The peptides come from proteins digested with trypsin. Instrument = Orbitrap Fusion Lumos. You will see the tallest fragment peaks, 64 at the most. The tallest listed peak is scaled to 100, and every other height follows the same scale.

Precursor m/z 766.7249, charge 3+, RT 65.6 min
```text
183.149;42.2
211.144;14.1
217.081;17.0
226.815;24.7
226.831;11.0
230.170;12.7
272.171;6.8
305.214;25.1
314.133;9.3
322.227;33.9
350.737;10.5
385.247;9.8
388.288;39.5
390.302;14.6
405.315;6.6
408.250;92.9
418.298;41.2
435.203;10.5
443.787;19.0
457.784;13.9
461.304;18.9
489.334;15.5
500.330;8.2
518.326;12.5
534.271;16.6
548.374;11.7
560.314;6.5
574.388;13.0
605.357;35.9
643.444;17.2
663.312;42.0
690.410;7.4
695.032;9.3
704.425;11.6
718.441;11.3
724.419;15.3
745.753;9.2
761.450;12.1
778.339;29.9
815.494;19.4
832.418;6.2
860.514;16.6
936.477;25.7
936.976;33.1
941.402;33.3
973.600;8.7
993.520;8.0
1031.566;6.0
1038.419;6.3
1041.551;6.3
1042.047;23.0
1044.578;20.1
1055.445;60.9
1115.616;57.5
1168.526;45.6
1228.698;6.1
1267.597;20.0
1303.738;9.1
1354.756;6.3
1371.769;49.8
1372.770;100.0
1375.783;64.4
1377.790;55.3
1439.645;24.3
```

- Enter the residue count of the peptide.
  17 amino acid residues.

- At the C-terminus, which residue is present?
  R, that is, arginine.

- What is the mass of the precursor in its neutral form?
  Mass (neutral) 2297.153 Da, computed as (m/z − 1.00728) × 3.

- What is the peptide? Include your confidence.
  SEPIK[TMTpro]GDVLNYDEVMER
P(correct): 99%

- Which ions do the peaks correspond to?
    435.20 y3
  534.27 y4
  663.31 y5
  778.34 y6
  941.40 y7
  1055.45 y8
  1168.53 y9
  1267.60 y10
  1439.65 y12
  936.48 y13^2+
  1041.55 y15^2+
  217.08 b2
  314.13 b3
  1031.57 b7
  1038.42 y8-NH3
  605.36 int. K[TMTpro]GD
  643.44 int. PIK[TMTpro]
  704.43 int. K[TMTpro]GDV
  718.44 int. IK[TMTpro]GD
  815.49 int. PIK[TMTpro]GD
  305.21 whole tag
  936.98 y13^2+ iso1

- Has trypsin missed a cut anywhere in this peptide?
  1 left uncut: after K5.